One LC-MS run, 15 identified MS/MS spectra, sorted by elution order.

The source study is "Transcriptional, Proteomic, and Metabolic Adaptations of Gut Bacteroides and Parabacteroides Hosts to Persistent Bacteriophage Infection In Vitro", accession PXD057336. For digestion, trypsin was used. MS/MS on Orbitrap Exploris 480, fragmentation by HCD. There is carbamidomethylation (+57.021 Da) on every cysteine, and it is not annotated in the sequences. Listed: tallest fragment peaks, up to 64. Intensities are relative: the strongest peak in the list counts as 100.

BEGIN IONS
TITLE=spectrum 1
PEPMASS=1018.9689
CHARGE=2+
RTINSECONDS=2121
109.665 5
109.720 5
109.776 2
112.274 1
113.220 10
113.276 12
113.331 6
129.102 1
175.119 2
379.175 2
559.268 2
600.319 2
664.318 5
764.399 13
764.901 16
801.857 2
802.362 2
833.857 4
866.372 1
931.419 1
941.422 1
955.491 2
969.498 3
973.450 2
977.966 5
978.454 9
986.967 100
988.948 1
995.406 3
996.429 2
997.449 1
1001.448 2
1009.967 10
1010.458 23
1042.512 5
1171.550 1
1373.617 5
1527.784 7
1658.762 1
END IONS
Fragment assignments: 175.119: y_1 +R, 379.175: y_3 +GM[Oxidation], 664.318: y_5 +RE, 866.372: y_7 +SD, 995.406: y_8 +E, 833.857: y_15++, 1042.512: b_10, 1171.550: b_11 +E, 1373.617: b_13 +SD, 1658.762: b_15 +RE, 600.319: y_5-CH4SO, 931.419: y_8-CH4SO, 801.857: y_15-CH4SO++, 986.967: prec-CH4SO++, 1009.967: prec-H2O++, 1010.458: prec-NH3++, 802.362: y_15-CH4SO++ 13C
Top candidate: KIEGISNANDESDREGM[Oxidation]R (probable)
Mass error: +0.2 ppm
Bonds covered: 6 of 17
Residues whose order the peaks leave open: K1-E3, G4-D10, S12-D13, R14-E15, G16-M17

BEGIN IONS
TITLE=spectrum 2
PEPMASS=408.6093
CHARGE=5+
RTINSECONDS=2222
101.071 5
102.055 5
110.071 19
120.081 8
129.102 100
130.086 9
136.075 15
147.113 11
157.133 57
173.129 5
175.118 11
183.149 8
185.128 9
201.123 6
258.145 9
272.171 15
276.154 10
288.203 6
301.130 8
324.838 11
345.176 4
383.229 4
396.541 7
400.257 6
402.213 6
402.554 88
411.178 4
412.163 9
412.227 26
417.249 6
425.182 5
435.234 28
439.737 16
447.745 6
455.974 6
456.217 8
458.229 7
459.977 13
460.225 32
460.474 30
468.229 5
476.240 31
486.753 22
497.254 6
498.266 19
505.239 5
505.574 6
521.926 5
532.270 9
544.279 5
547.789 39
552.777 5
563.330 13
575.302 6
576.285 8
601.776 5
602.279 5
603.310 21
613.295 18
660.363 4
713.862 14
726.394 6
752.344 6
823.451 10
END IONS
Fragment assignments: 147.113: y_1 +K, 276.154: y_2 +E, 476.240: y_4 +AE, 575.302: y_5 +V, 486.753: y_9++, 324.838: y_9+++, 713.862: y_13++, 576.285: y_15+++ +YH, 185.128: b_2 +AI, 521.926: b_14+++, 129.102: y_1-H2O, 130.086: y_1-NH3, 258.145: y_2-H2O, 458.229: y_4-H2O, 157.133: a_2, 101.071: immonium Q, 102.055: immonium E, 110.071: immonium H, 136.075: immonium Y
Top candidate: AIQYHPDKNPGDKVAEEK (probable)
Mass error: -0.9 ppm
Bonds covered: 8 of 17
Protein: Chaperone protein DnaJ (dnaJ, A0A412XUR8)
Taxon: Bacteroides intestinalis
Residues whose order the peaks leave open: A1-I2, Y4-H5, P6-N9, P10-K13, A15-E16
Probable co-eluting peptide: KVTAPYKYPR (3+), giving 175.118: y_1, 272.171: y_2, 400.257: b_4, 435.234: y_3, 563.330: y_4, 726.394: y_5, 823.451: y_6

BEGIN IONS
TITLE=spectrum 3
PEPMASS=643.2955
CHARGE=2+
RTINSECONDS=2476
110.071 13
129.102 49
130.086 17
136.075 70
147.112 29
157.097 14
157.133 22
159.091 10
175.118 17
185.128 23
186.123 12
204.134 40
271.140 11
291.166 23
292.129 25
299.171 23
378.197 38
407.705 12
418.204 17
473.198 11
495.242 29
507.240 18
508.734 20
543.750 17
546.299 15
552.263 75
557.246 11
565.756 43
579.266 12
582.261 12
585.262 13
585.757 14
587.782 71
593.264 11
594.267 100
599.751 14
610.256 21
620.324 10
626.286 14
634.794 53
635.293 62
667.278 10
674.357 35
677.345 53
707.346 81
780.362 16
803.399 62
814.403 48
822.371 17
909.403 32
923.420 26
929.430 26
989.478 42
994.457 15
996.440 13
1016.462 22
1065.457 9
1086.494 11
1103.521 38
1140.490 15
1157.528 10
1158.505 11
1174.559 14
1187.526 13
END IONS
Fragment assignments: 175.118: y_1 +R, 707.346: y_6, 822.371: y_7 +D, 923.420: y_8 +T, 994.457: y_9 +A, 1157.528: y_10 +Y, 579.266: y_10++, 292.129: b_3 +AGY, 593.264: y_5-NH3, 1140.490: y_10-NH3, 136.075: immonium Y
Top candidate: AGYATDPSYANR (secure)
Mass error: +2.3 ppm
Bonds covered: 6 of 11
Residues whose order the peaks leave open: A1-G2, P7-N11

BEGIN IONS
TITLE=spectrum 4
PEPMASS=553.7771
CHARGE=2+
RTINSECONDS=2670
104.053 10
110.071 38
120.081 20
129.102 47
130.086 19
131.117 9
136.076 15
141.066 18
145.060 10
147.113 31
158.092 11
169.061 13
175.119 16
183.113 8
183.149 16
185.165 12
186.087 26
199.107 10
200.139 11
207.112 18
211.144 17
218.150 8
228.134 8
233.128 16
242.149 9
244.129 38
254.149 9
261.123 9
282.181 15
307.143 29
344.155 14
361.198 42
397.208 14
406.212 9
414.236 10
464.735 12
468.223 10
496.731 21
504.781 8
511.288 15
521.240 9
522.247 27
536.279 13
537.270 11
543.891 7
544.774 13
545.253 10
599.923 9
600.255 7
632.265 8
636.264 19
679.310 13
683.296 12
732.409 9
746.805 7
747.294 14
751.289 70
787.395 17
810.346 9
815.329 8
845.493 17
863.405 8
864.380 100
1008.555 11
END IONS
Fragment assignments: 147.113: y_1 +K, 536.279: y_4 +ELM[Oxidation], 129.102: y_1-H2O, 130.086: y_1-NH3, 683.296: b_6-NH3, 544.774: prec-H2O++, 104.053: immonium M
Top candidate: QQNSIELM[Oxidation]K (probable)
Mass error: -3.7 ppm
Bonds covered: 2 of 8
Residues whose order the peaks leave open: Q1-I5, E6-M8
Probable co-eluting peptide: SGVIDDDVCK (2+), giving 145.060: b_2, 244.129: b_3, 307.143: y_2, 406.212: y_3, 521.240: y_4, 636.264: y_5, 751.289: y_6, 864.380: y_7

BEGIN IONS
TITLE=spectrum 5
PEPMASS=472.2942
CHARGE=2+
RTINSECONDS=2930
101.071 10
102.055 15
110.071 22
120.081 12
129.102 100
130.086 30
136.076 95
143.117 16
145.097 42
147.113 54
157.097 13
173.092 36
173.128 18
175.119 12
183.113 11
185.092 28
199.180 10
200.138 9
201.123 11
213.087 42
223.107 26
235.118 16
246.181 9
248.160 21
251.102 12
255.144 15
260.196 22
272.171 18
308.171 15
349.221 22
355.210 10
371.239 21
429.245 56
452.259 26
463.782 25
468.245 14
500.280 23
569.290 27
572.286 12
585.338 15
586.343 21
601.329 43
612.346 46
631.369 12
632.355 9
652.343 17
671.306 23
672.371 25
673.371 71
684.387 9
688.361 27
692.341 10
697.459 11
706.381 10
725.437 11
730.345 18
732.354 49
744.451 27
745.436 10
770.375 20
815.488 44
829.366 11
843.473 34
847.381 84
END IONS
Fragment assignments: 147.113: y_1 +K, 260.196: y_2 +L, 631.369: y_5 +LEE, 744.451: y_6 +L, 815.488: y_7 +A, 200.138: b_2 +KA, 684.387: b_6, 129.102: y_1-H2O, 130.086: y_1-NH3, 500.280: y_4-H2O, 183.113: b_2-NH3, 463.782: prec-NH3++, 102.055: immonium E
Top candidate: KALLEELK (secure)
Mass error: -1.2 ppm
Bonds covered: 5 of 7
Residues whose order the peaks leave open: L4-E6

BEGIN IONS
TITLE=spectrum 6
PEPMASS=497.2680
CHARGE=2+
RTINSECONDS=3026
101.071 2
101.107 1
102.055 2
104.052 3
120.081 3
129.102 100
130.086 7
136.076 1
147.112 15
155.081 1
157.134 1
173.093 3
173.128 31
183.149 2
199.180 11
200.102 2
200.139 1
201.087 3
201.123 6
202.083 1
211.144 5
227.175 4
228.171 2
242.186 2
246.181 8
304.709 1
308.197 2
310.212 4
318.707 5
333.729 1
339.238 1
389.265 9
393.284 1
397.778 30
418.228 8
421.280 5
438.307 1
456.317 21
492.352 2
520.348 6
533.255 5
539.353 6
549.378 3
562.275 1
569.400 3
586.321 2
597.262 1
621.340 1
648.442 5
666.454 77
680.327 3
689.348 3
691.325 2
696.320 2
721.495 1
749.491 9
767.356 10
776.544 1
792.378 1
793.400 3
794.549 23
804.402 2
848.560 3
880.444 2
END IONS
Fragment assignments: 147.112: y_1 +K, 418.228: y_4 +PSS, 533.255: y_5 +D, 696.320: y_6 +Y, 767.356: y_7 +A, 880.444: y_8 +L, 227.175: b_2 +LL, 129.102: y_1-H2O, 130.086: y_1-NH3, 199.180: a_2, 101.107: immonium K, 136.076: immonium Y
Top candidate: LLAYDPSSK (probable)
Mass error: +3.6 ppm
Bonds covered: 6 of 8
Residues whose order the peaks leave open: P6-S8
Probable co-eluting peptide: SIKPLPIVK (2+), giving 201.123: b_2, 246.181: y_2, 456.317: y_4, 539.353: b_5, 569.400: y_5, 666.454: y_6, 749.491: b_7, 794.549: y_7, 848.560: b_8

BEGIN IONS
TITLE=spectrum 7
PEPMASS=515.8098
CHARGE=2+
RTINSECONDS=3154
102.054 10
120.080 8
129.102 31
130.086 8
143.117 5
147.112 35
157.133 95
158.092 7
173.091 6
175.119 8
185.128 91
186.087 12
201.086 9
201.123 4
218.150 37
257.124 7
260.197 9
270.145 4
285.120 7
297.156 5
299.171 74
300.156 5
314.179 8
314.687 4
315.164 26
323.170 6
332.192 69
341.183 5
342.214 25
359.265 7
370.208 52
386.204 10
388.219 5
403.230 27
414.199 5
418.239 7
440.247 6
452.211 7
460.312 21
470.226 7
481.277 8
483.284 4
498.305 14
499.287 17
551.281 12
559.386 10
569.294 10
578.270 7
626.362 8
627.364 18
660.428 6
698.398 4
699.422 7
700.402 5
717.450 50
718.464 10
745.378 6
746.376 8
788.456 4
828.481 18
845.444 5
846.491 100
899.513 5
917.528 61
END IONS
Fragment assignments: 147.112: y_1 +K, 260.197: y_2 +I, 359.265: y_3 +V, 460.312: y_4 +T, 559.386: y_5 +V, 660.428: y_6 +T, 717.450: y_7 +G, 846.491: y_8 +E, 917.528: y_9 +A, 185.128: b_2 +LA, 129.102: y_1-H2O, 130.086: y_1-NH3, 828.481: y_8-H2O, 899.513: y_9-H2O, 157.133: a_2, 173.091: internal AE-CO, 201.086: internal AE, 201.123: internal TV, 102.054: immonium E
Top candidate: LAEGTVTVIK (secure)
Mass error: -1.9 ppm
Bonds covered: 9 of 9
Residues whose order the peaks leave open: none

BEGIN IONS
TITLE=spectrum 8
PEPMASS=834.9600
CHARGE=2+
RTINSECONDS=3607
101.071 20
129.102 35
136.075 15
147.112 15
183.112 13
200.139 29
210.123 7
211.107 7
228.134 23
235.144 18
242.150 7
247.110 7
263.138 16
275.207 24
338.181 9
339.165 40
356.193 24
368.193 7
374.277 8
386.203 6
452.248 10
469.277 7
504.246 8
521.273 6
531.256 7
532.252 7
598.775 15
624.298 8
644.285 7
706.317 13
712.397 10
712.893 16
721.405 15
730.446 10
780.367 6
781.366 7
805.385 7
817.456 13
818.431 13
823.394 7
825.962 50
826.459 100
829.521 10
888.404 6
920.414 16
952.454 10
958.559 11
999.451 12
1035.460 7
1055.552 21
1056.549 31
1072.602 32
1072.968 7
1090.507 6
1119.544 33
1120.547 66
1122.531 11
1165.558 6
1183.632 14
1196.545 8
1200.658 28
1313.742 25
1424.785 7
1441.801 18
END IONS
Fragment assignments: 147.112: y_1 +K, 275.207: y_2 +K, 374.277: y_3 +V, 730.446: y_6 +NEL, 829.521: y_7 +V, 958.559: y_8 +E, 1072.602: y_9 +N, 1200.658: y_10 +Q, 1313.742: y_11 +L, 1441.801: y_12 +Q, 721.405: y_12++, 228.134: b_2 +QV, 356.193: b_3 +Q, 469.277: b_4 +L, 129.102: y_1-H2O, 1183.632: y_10-NH3, 1424.785: y_12-NH3, 712.397: y_12-H2O++, 712.893: y_12-NH3++, 210.123: b_2-H2O, 211.107: b_2-NH3, 338.181: b_3-H2O, 339.165: b_3-NH3, 452.248: b_4-NH3, 823.394: b_7-NH3, 1165.558: b_10-NH3, 101.071: a_1, 200.139: a_2, 825.962: prec-H2O++, 826.459: prec-NH3++, 242.150: internal QL
Top candidate: QVQLQNEVNELVKK (probable)
Mass error: -9.1 ppm
Bonds covered: 10 of 13
Residues whose order the peaks leave open: Q1-V2, N9-L11

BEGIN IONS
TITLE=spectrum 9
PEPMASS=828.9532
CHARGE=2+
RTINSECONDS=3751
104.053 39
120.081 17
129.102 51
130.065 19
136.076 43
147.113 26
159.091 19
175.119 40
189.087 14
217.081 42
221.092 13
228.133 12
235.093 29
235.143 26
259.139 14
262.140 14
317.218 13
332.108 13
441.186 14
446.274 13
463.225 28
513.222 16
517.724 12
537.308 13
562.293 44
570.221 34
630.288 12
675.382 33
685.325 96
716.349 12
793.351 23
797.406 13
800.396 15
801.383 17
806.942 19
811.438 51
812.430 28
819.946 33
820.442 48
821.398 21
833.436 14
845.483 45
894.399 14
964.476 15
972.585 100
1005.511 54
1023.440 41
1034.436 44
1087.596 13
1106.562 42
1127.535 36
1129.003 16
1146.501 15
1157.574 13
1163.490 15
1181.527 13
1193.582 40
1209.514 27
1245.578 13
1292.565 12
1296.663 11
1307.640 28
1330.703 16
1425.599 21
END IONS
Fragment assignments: 175.119: y_1 +R, 446.274: y_4 +GLT, 972.585: y_10, 1087.596: y_11 +D, 1330.703: y_13 +NE, 685.325: b_6, 259.139: y_2-NH3, 819.946: prec-H2O++, 820.442: prec-NH3++
Top candidate: GLRNEDGTGVLVGLTR (probable)
Mass error: -2.2 ppm
Bonds covered: 5 of 15
Residues whose order the peaks leave open: G1-R3, N4-E5, G7-V12, G13-T15

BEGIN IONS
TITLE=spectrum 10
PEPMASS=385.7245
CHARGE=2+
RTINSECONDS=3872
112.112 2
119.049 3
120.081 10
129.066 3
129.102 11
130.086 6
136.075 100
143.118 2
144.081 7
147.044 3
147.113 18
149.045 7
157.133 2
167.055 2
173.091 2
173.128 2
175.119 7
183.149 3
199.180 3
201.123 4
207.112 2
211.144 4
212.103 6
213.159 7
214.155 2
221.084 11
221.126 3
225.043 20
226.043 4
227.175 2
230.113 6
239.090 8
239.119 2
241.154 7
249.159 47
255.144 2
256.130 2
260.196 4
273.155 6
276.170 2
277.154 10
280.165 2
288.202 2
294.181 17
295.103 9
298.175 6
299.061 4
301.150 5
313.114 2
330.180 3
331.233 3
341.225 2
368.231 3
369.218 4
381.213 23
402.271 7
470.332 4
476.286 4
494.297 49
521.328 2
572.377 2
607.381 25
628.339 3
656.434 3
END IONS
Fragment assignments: 147.113: y_1 +K, 260.196: y_2 +L, 331.233: y_3 +A, 402.271: y_4 +A, 572.377: y_6 +GL, 129.102: y_1-H2O, 130.086: y_1-NH3
Top candidate: [Gln->pyro-Glu]-QSGLAALK (probable)
Mass error: +1.4 ppm
Bonds covered: 5 of 7
Residues whose order the peaks leave open: Q1-S2, G3-L4

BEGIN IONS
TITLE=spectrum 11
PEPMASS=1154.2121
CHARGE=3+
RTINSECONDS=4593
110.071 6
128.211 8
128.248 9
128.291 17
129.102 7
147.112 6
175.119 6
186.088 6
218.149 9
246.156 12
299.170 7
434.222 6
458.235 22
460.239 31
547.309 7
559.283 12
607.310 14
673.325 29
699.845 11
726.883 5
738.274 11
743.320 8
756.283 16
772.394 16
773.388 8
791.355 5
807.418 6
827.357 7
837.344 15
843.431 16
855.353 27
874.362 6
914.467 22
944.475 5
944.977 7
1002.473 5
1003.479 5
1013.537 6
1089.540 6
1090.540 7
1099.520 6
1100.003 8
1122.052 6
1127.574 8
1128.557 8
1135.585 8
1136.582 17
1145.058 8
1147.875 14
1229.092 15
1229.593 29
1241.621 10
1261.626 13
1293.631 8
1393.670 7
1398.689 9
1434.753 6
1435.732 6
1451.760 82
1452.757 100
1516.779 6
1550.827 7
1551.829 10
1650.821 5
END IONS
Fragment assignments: 147.112: y_1 +K, 218.149: y_2 +A, 434.222: y_4 +SE, 547.309: y_5 +I, 1261.626: y_13, 1398.689: y_14 +H, 699.845: y_14++, 944.475: y_18++, 186.088: b_2 +NA, 299.170: b_3 +L, 743.320: b_7, 129.102: y_1-H2O, 110.071: immonium H, 944.977: y_18++ 13C
Top candidate: NALEDAEM[Oxidation]DPKEVDYINVHGTSTPVGDISEAK (probable)
Mass error: +4.5 ppm
Bonds covered: 10 of 31
Residues whose order the peaks leave open: N1-A2, E4-E7, M8-D14, Y15-V18, G20-D27, S29-E30
Probable co-eluting peptide: VDSYGSM[Oxidation]VPINNVAAVNTPDAR (2+), giving 175.119: y_1, 246.156: y_2, 458.235: y_4, 559.283: y_5, 673.325: y_6, 756.283: b_7, 772.394: y_7, 843.431: y_8, 855.353: b_8, 914.467: y_9, 1013.537: y_10, 1127.574: y_11, 1241.621: y_12, 1451.760: y_14, 1550.827: y_15

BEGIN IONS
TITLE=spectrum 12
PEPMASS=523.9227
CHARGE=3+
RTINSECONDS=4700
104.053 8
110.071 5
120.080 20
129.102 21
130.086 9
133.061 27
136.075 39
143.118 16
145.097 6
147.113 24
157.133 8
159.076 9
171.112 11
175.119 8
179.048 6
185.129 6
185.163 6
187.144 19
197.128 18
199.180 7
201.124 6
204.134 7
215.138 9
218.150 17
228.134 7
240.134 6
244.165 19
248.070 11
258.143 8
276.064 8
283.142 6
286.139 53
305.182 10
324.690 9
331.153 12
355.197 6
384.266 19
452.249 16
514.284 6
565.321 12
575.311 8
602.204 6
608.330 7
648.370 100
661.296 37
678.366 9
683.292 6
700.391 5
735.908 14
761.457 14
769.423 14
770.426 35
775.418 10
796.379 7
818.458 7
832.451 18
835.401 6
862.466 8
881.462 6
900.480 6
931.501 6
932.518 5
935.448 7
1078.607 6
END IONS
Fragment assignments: 175.119: y_1 +R, 661.296: y_5, 331.153: y_5++, 286.139: b_3 +LDG, 683.292: b_7, 796.379: b_8 +L, 201.124: a_2, 258.143: a_3, 104.053: immonium M
Top candidate: LDGNPGELIPEEMR (probable)
Mass error: -2.7 ppm
Bonds covered: 5 of 13
Protein: Fumarate hydratase class I (DWX27_11400, A0AAQ0LSI1)
Taxon: Bacteroides intestinalis
Residues whose order the peaks leave open: L1-G3, N4-E7, P10-M13

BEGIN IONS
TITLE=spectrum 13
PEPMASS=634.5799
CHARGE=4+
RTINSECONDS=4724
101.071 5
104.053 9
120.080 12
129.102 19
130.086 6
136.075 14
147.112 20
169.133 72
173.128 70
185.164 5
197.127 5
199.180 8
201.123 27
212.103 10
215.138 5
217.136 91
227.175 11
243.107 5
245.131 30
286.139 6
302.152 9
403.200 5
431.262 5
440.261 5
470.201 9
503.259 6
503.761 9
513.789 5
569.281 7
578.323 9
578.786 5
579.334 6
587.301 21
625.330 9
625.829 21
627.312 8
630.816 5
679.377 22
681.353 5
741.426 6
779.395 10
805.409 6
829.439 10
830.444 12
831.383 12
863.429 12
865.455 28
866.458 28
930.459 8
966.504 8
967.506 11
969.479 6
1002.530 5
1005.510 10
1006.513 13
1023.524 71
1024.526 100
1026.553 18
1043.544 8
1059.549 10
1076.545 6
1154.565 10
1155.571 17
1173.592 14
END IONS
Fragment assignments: 147.112: y_1 +K, 863.429: y_7, 1076.545: y_9 +NV, 1173.592: y_10 +P, 587.301: y_10++, 630.816: y_11++ +S, 201.123: b_2 +SL, 129.102: y_1-H2O, 130.086: y_1-NH3, 1155.571: y_10-H2O, 578.786: y_10-NH3++, 1043.544: b_10-H2O, 173.128: a_2, 286.139: internal ADV, 136.075: immonium Y
Top candidate: SLADVINKYGITSPNVCEEAVKK (probable)
Mass error: -5.7 ppm
Bonds covered: 6 of 22
Protein: Dihydroxy-acid dehydratase (ilvD, A0AB37M7F4)
Taxon: Bacteroides intestinalis
Residues whose order the peaks leave open: S1-L2, A3-T12, N15-V16, C17-K22
Probable co-eluting peptide: LMGTWTFNAVK (2+), giving 245.131: b_2, 302.152: b_3, 403.200: b_4, 431.262: y_4, 679.377: y_6, 865.455: y_7, 966.504: y_8, 1023.524: y_9, 1154.565: y_10

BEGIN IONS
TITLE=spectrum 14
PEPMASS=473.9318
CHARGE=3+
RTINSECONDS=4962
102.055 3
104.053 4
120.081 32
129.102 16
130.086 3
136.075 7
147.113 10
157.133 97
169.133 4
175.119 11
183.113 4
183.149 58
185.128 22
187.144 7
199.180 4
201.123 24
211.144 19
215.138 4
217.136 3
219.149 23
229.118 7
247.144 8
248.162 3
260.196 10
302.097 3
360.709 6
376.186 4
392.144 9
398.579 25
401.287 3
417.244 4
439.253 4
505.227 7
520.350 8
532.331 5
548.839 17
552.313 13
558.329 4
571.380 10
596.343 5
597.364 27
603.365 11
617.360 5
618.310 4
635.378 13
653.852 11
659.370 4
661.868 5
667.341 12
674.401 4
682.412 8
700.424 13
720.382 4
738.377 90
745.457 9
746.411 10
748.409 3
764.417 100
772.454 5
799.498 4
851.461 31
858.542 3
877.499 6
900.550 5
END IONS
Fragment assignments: 175.119: y_1 +R, 401.287: y_3 +II, 617.360: y_5 +DT, 745.457: y_6 +K, 858.542: y_7 +I, 596.343: y_10++ +ADF, 653.852: y_11++ +D, 229.118: b_2 +LD, 552.313: y_9-NH3++, 201.123: a_2, 120.081: immonium F
Top candidate: LDADFIKDTIIR (probable)
Mass error: -2.4 ppm
Bonds covered: 7 of 11
Residues whose order the peaks leave open: A3-F5, D8-T9
Probable co-eluting peptide: VGIGHGNLAAMLLR (3+), giving 532.331: y_4, 603.365: y_5, 674.401: y_6, 748.409: b_8

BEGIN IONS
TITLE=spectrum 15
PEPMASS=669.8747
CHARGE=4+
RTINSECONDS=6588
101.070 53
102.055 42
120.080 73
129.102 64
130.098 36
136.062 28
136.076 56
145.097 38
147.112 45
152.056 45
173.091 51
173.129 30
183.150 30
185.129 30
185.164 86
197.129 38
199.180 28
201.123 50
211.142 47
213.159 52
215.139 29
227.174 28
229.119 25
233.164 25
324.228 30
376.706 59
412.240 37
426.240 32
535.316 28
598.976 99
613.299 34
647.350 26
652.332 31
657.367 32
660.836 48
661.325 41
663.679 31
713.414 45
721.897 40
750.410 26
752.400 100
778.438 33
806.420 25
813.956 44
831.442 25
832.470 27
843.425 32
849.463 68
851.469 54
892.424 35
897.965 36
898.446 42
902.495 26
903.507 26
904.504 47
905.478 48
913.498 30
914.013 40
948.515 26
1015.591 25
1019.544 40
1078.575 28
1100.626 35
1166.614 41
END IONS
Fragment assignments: 147.112: y_1 +K, 1100.626: y_10, 657.367: y_12++ +NV, 721.897: y_13++ +E, 778.438: y_14++ +I, 813.956: y_15++ +A, 849.463: y_16++ +A, 913.498: y_17++ +Q, 752.400: b_7, 376.706: b_7++, 851.469: b_8 +V, 426.240: b_8++, 129.102: y_1-H2O, 904.504: y_17-H2O++, 1166.614: y_22-H2O++, 101.070: immonium Q, 102.055: immonium E
Top candidate: LGRPVNDVQAAIENVGNIEVAKLEK (probable)
Mass error: +3.4 ppm
Bonds covered: 9 of 24
Residues whose order the peaks leave open: L1-D7, N14-V15, G16-E24